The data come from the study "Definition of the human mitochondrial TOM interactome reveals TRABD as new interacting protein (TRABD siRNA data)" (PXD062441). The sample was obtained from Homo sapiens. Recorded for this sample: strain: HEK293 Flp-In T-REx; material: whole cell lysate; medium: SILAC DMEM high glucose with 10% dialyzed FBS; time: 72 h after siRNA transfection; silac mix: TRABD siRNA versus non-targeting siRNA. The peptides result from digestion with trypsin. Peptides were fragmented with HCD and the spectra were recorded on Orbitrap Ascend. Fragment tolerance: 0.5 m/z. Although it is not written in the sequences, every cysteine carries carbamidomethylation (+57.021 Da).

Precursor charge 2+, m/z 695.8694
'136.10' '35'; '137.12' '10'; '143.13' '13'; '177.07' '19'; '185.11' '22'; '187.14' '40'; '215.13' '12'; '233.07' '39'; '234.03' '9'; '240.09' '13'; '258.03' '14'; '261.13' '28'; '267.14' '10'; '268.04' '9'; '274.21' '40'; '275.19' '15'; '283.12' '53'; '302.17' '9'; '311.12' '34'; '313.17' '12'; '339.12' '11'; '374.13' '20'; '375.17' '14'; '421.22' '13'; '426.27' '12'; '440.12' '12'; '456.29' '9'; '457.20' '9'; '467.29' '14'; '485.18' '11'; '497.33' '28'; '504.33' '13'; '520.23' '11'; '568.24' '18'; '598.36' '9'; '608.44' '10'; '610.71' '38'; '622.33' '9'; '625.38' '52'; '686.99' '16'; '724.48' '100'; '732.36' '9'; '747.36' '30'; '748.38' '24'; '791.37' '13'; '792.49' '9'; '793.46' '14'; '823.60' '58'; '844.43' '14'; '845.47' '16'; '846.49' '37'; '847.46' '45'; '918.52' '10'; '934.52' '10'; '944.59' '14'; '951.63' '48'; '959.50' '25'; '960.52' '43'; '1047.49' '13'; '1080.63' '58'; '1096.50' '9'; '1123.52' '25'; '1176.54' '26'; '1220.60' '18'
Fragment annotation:
136.10	imm. Y
185.11	y1
283.12	a2
311.12	b2
313.17	y2
426.27	y3
440.12	b3
497.33	y4
568.24	b4
622.33	y10++
625.38	y5
686.99	p-H2O++
724.48	y6
823.60	y7
934.52	y8-NH3
951.63	y8
1080.63	y9
Putative peptide: FYEQVVQAIQR(+10.01) (confidence 99%)
Modifications: a heavy SILAC label on R11 | Molecular formula: C57[13C]6H97N13[15N]4O18 | Theoretical neutral mass: 1389.7280 Da | Share of listed intensity explained: 40% | Cleavages seen: 10 of 10 | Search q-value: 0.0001 | Organism: Homo sapiens | Measured neutral mass: 1389.724 Da